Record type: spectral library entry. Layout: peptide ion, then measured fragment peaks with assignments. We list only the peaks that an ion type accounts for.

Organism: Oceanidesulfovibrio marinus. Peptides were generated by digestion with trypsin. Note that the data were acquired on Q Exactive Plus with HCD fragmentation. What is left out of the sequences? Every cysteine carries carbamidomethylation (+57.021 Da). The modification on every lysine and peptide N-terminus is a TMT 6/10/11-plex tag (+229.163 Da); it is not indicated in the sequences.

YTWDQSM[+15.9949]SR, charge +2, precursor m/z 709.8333
[1010.4791, 11] b6
[982.4828, 10] a6
[962.4290, 22] y8-64
[923.4417, 16] b5
[795.3860, 108] b4
[700.8259, 26] prec-18^2
[680.3586, 10] b3
[677.8319, 1000] prec-64^2
[624.2755, 41] y5
[560.2773, 89] y5-64
[494.2801, 22] b2
[393.2324, 46] b1
[365.2377, 25] a1
[262.1504, 16] y2
[245.1237, 24] y2-17
[230.1697, 81] intact tag
[175.1186, 40] y1
[158.0920, 11] y1-17
Estimated confidence: 0.99

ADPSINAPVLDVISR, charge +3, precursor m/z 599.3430
[1083.6138, 103] y10
[969.5739, 98] y9
[898.5412, 1000] y8
[827.4461, 310] b6
[801.4823, 229] y7
[713.4023, 462] b5
[702.4140, 541] y6
[695.3919, 51] b5-18
[685.4072, 139] a5
[637.3868, 41] int PVLDVI
[589.3307, 276] y5
[582.3080, 541] b4-18
[524.3065, 60] int PVLDV
[513.2879, 54] b3
[483.2566, 31] int PSINA
[474.3029, 369] y4
[449.7708, 210] y8^2
[425.2390, 92] int PVLD
[416.2336, 594] b2
[375.2346, 87] y3
[328.1859, 44] int VLD
[310.2113, 40] int PVL
[301.2066, 51] b1
[262.1504, 66] y2
[245.1242, 42] y2-17
[230.1697, 117] intact tag
[228.1340, 242] int IN
[197.1283, 283] int PV
[186.0872, 95] int NA
[175.1189, 133] y1
[169.1334, 462] int PV-28
[169.0968, 36] int AP
[158.0922, 172] y1-17
Estimated confidence: 0.99

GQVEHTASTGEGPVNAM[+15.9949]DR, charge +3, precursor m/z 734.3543
[1357.6353, 72] y14-64
[1320.5836, 114] y13
[1256.5842, 131] y13-64
[1249.5481, 151] y12
[1185.5485, 196] y12-64
[1162.5154, 114] y11
[1098.5142, 108] y11-64
[1061.4664, 215] y10
[1004.4463, 91] y9
[997.4694, 240] y10-64
[940.4454, 86] y9-64
[875.4029, 317] y8
[818.3814, 203] y7
[811.4039, 279] y8-64
[780.4186, 199] b5
[754.3831, 154] y7-64
[728.3505, 192] prec-18^3
[713.0201, 166] prec-64^3
[692.3371, 195] b12^2
[683.3290, 65] b12-18^2
[663.8271, 224] b11^2
[654.8205, 76] b11-18^2
[643.3600, 780] b4
[622.2592, 167] y5
[615.3674, 65] a4
[599.3059, 99] b10^2
[590.3005, 164] b10-18^2
[570.7945, 57] b9^2
[561.7892, 146] b9-18^2
[558.2602, 55] y5-64
[520.2713, 286] b8^2
[514.3174, 164] b3
[511.2659, 404] b8-18^2
[508.2170, 75] y4
[476.7551, 540] b7^2
[467.7498, 568] b7-18^2
[441.2365, 1000] b6^2
[432.2312, 587] b6-18^2
[415.2492, 98] b2
[409.6935, 60] y7^2
[390.7125, 898] b5^2
[230.1698, 57] intact tag
[175.1185, 304] y1
[110.0714, 581] imm. H
Estimated confidence: 0.99

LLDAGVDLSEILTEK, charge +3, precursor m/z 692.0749
[1355.7677, 53] b11
[1242.6812, 262] b10
[1224.6639, 89] b10-18
[1113.6353, 87] b9
[1095.6252, 80] b9-18
[1048.6091, 59] y7
[1026.6028, 170] b8
[961.5773, 48] y6
[913.5197, 784] b7
[832.5317, 138] y5
[798.4923, 403] b6
[770.4946, 44] a6
[719.4498, 557] y4
[701.4391, 135] y4-18
[699.4237, 360] b5
[642.4013, 104] b4
[606.3660, 1000] y3
[588.3542, 55] y3-18
[571.3641, 158] b3
[505.3174, 602] y2
[487.3073, 53] y2-18
[457.2630, 59] int EILT
[456.3385, 48] b2
[407.7666, 56] y5-18^2
[376.2754, 792] y1
[356.2181, 136] int EIL
[351.2234, 60] y4-18^2
[343.2557, 44] b1
[330.1651, 65] int LSE
[312.1547, 45] int LSE-18
[272.1243, 70] int GVD
[230.1698, 261] intact tag
[229.1181, 76] int LD
[217.0816, 152] int SE
[215.1388, 82] int LT
[215.1023, 89] int VD
[201.1234, 116] int LS
[199.0714, 141] int SE-18
[197.1279, 40] int LT-18
[102.0553, 89] imm. E
Estimated confidence: 0.99